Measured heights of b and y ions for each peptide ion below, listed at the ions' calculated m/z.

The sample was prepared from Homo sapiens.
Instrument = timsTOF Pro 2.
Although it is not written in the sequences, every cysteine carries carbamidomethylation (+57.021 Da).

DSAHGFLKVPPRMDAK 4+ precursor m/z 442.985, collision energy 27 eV
407.716, 999 (y7++)
411.162, 626 (b4+)
468.184, 951 (b5+)
615.252, 746 (b6+)
717.371, 746 (y6+)
728.336, 301 (b7+)
814.424, 530 (y7+)
856.431, 241 (b8+)
913.492, 518 (y8+)
1041.587, 662 (y9+)

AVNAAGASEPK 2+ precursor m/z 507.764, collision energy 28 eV
285.156, 423 (b3+)
460.240, 793 (y4+)
555.289, 521 (b7+)
588.299, 500 (y6+)
659.336, 771 (y7+)
730.373, 923 (y8+)
771.363, 510 (b9+)
844.416, 999 (y9+)

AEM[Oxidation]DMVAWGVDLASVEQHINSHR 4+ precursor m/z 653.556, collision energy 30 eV
312.178, 287 (y2+)
399.210, 244 (y3+)
463.149, 627 (b4+)
510.752, 212 (y8++)
513.253, 169 (y4+)
560.286, 403 (y9++)
594.190, 219 (b5+)
603.802, 259 (y10++)
626.337, 169 (y5+)
639.321, 590 (y11++)
693.258, 206 (b6+)
695.863, 293 (y12++)
753.376, 465 (y13++)
763.396, 312 (y6+)
764.295, 215 (b7+)
802.911, 147 (y14++)
831.421, 999 (y15++)
891.454, 181 (y7+)
924.461, 334 (y16++)
950.375, 162 (b8+)
959.980, 244 (y17++)
1007.396, 81 (b9+)
1020.497, 66 (y8+)
1206.597, 125 (y10+)
1221.491, 128 (b11+)
1334.576, 184 (b12+)
1390.719, 81 (y12+)

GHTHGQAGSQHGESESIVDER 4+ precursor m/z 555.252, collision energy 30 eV
304.162, 999 (y2+)
345.159, 267 (b7++)
419.188, 252 (y3+)
481.215, 187 (b10++)
490.216, 322 (b5+)
518.257, 410 (y4+)
549.745, 267 (b11++)
618.274, 209 (b6+)
629.289, 271 (y11++)
631.341, 318 (y5+)
642.777, 245 (b13++)
686.293, 124 (b14++)
718.373, 315 (y6+)
750.814, 227 (b15++)
794.330, 234 (b16++)
833.365, 124 (b9+)
847.416, 187 (y7+)
850.872, 563 (b17++)
934.448, 161 (y8+)
961.423, 106 (b10+)
1063.490, 91 (y9+)
1120.512, 190 (y10+)

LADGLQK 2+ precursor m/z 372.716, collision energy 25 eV
275.171, 329 (y2+)
357.177, 534 (b4+)
388.255, 249 (y3+)
445.277, 257 (y4+)
560.304, 478 (y5+)
598.320, 233 (b6+)
631.341, 999 (y6+)

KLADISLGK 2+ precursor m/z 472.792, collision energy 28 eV
204.134, 450 (y2+)
317.218, 437 (y3+)
404.250, 999 (y4+)
428.250, 331 (b4+)
517.334, 181 (y5+)
541.334, 381 (b5+)
628.366, 262 (b6+)
632.361, 250 (y6+)
703.398, 512 (y7+)
741.451, 350 (b7+)
798.472, 200 (b8+)
816.483, 986 (y8+)

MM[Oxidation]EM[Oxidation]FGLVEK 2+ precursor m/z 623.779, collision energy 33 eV
276.155, 197 (y2+)
279.083, 999 (b2+)
375.224, 537 (y3+)
408.126, 231 (b3+)
488.308, 167 (y4+)
545.329, 236 (y5+)
555.161, 418 (b4+)
692.398, 512 (y6+)
702.230, 177 (b5+)
759.251, 103 (b6+)
839.433, 226 (y7+)
872.335, 280 (b7+)
968.476, 763 (y8+)
971.404, 310 (b8+)
1100.446, 118 (b9+)
1115.511, 251 (y9+)

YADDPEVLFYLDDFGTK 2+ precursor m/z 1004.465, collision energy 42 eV
235.108, 550 (b2+)
465.162, 719 (b4+)
562.214, 292 (b5+)
682.304, 651 (y6+)
691.257, 528 (b6+)
790.325, 685 (b7+)
795.388, 550 (y7+)
903.409, 483 (b8+)
958.452, 370 (y8+)
1050.478, 999 (b9+)
1105.520, 763 (y9+)
1218.604, 247 (y10+)
1326.625, 460 (b11+)

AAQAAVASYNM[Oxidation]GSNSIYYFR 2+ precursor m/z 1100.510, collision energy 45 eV
271.140, 594 (b3+)
322.187, 245 (y2+)
413.214, 490 (b5+)
485.251, 443 (y3+)
512.283, 556 (b6+)
583.320, 952 (b7+)
648.314, 999 (y4+)
670.352, 358 (b8+)
761.398, 264 (y5+)
833.415, 245 (b9+)
848.430, 669 (y6+)
947.458, 575 (b10+)
1049.505, 368 (y8+)
1106.526, 424 (y9+)
1238.547, 349 (b13+)
1367.605, 386 (y11+)
1530.668, 443 (y12+)

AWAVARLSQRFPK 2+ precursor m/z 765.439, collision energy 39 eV
244.166, 706 (y2+)
258.124, 999 (b2+)
329.161, 575 (b3+)
391.234, 919 (y3+)
428.229, 555 (b4+)
499.266, 363 (b5+)
547.335, 747 (y4+)
655.367, 535 (b6+)
675.394, 616 (y5+)
762.426, 818 (y6+)
768.452, 363 (b7+)
855.484, 404 (b8+)
875.510, 868 (y7+)
983.542, 484 (b9+)
1102.648, 252 (y9+)
1139.643, 293 (b10+)
1272.754, 373 (y11+)

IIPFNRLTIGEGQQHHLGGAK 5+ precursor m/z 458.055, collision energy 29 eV
218.150, 747 (y2+)
332.193, 518 (y4+)
360.201, 481 (y7++)
445.277, 511 (y5+)
516.770, 999 (y10++)
582.336, 281 (y6+)
609.802, 422 (y12++)
666.344, 311 (y13++)
719.395, 274 (y7+)
847.453, 444 (y8+)

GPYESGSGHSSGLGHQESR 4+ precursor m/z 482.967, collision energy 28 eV
262.151, 466 (y2+)
318.145, 215 (b3+)
328.659, 302 (y5++)
357.170, 458 (y6++)
391.194, 251 (y3+)
413.712, 466 (y7++)
442.223, 474 (y8++)
447.187, 96 (b4+)
485.739, 354 (y9++)
519.252, 736 (y4+)
523.712, 334 (b11++)
529.255, 394 (y10++)
534.219, 386 (b5+)
552.223, 44 (b12++)
597.784, 354 (y11++)
626.295, 199 (y12++)
637.276, 549 (b14++)
656.311, 123 (y5+)
669.811, 307 (y13++)
678.273, 52 (b7+)
698.322, 115 (y14++)
713.333, 999 (y6+)
735.294, 295 (b8+)
741.838, 283 (y15++)
806.359, 354 (y16++)
826.417, 247 (y7+)
883.438, 235 (y8+)
936.417, 199 (y18++)
970.470, 557 (y9+)
1046.417, 84 (b11+)
1057.502, 322 (y10+)
1194.561, 44 (y11+)